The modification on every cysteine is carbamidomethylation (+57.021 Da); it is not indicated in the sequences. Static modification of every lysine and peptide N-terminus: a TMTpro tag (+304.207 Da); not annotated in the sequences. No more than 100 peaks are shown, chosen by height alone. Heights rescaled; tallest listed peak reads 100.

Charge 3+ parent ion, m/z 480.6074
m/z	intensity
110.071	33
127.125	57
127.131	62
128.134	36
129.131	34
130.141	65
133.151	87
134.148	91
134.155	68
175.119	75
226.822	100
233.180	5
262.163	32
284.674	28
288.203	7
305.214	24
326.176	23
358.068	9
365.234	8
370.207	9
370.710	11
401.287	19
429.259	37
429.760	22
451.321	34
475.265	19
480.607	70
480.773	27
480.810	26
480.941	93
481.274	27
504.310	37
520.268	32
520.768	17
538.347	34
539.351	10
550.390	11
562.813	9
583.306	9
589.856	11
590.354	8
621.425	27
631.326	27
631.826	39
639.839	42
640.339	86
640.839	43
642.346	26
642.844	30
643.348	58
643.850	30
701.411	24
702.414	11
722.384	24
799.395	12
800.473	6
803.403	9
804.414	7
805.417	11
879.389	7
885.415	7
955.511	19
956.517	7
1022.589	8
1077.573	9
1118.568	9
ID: YDRYHLIR
Probability: 99%
Mods: only the fixed ones | Chemical formula: C60[13C]7H103N17[15N]2O16 | Calculated monoisotopic mass: 1438.8006 Da | Mass error: -0.1 ppm | Share of listed intensity explained: 55% | Bonds covered: 6 of 7 | Precursor neutral mass: 1438.800 Da | Order taken from the database: Y1-D2
Matched peaks:
110.071  immonium H
127.125  tag reporter
127.131  tag reporter
128.134  tag reporter
129.131  tag reporter
130.141  tag reporter
133.151  tag reporter
134.148  tag reporter
134.155  tag reporter
175.119  y1
288.203  y2
305.214  tag ion
370.207  b3^2
401.287  y3
429.259  y6^2
429.760  y6^2 iso1
480.607  p^3
480.941  p^3 iso1
481.274  p^3 iso2
520.268  b5^2
520.768  b5^2 iso1
538.347  y4
539.351  y4 iso1
583.306  b2
701.411  y5
702.414  y5 iso1
722.384  b3-NH3
955.511  y7-NH3
956.517  y7-NH3 iso1

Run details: Proteins were digested with trypsin. The instrument used was Orbitrap Fusion Lumos.